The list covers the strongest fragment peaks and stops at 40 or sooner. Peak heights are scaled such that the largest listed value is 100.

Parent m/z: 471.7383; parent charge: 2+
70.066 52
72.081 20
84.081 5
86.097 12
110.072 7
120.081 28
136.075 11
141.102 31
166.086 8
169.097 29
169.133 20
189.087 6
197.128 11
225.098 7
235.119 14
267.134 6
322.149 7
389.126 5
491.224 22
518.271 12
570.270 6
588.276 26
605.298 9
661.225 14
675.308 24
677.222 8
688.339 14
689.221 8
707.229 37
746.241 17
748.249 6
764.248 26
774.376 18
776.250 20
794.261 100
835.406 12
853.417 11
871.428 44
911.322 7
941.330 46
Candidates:
* APVSPHSTF [0.99]
Modifications: none
Molecular formula: C43H63N11O13
Matched intensity: 55%
Bond coverage: 7 of 8
Protein: Suppressor of cytokine signaling 5 (SOCS5, O75159)
Location: 238-246
Observed mass: 941.462 Da
Stretches of unproven order: H6-S7
Interpreted peaks:
70.066 52 imm P
72.081 20 imm V
84.081 5 ?
86.097 12 ?
110.072 7 imm H
120.081 28 imm F
136.075 11 ?
141.102 31 a2
166.086 8 y1
169.097 29 b2
169.133 20 PV-CO internal
189.087 6 ST internal
197.128 11 PV internal
225.098 7 HS internal
235.119 14 PH internal
267.134 6 y2
322.149 7 SPH internal
389.126 5 ?
491.224 22 y4
518.271 12 PVSPH internal
570.270 6 y5-H2O
588.276 26 y5
605.298 9 PVSPHS internal
661.225 14 ?
675.308 24 y6
677.222 8 ?
688.339 14 ?
689.221 8 ?
707.229 37 ?
746.241 17 ?
748.249 6 ?
764.248 26 ?
774.376 18 y7
776.250 20 ?
794.261 100 ?
835.406 12 ?
853.417 11 y8-H2O
871.428 44 y8
911.322 7 ?
941.330 46 ?

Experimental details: Sample: Homo sapiens. Recorded for this sample: extract: MHC class I immunoprecipitated peptides. Digestion protocol: none (no protease). Mass spectrometer: orbitrap.